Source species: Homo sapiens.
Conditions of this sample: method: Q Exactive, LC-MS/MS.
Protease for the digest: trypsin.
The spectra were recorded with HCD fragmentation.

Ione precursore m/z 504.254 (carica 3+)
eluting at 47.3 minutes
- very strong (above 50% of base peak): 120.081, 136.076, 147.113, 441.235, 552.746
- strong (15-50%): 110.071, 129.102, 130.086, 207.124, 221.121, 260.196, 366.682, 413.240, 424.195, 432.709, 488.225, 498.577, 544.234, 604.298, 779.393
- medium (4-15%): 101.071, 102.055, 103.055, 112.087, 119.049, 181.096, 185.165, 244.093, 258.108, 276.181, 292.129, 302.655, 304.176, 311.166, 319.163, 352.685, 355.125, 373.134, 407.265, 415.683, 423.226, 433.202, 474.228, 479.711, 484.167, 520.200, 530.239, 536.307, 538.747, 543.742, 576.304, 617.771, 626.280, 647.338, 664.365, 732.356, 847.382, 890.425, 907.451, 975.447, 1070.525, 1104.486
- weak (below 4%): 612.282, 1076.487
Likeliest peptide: RFHYQDQEFLK
Confidence: 0.99
Theoretical neutral mass: 1509.7365 Da; Share of listed intensity explained: 87%; Protein match: Cytochrome P450 2B6 (CYP2B6, P20813); Neutral mass: 1509.740 Da
Peak annotations: y1 = 147.11; y2 = 260.20; y3 = 407.27; y4 = 536.31; y5 = 664.37; y6 = 779.39; y7 = 907.45; b2 = 304.18; b3 = 441.24; b3^2+ = 221.12; b4 = 604.30; b4^2+ = 302.66; b5 = 732.36; b5^2+ = 366.68; b6 = 847.38; b6^2+ = 424.20; b7 = 975.45; b7^2+ = 488.23; b8 = 1104.49; b8^2+ = 552.75; b9^2+ = 626.28; y1-H2O = 129.10; y1-NH3 = 130.09; y5-NH3 = 647.34; y7-NH3 = 890.43; b3-H2O = 423.23; b6-NH3^2+ = 415.68; b7-NH3^2+ = 479.71; b8-H2O^2+ = 543.74; b8-NH3^2+ = 544.23; b9-NH3^2+ = 617.77; a2 = 276.18; a3 = 413.24; a4 = 576.30; a8 = 1076.49; prec-NH3^3+ = 498.58; QD internal = 244.09; QE internal = 258.11; YQ internal = 292.13; DQE-H2O internal = 355.13; DQE internal = 373.13; DQEF internal = 520.20; imm(Q) = 101.07; imm(E) = 102.06; imm(H) = 110.07; imm(R-NH3) = 112.09; imm(F) = 120.08; imm(Y) = 136.08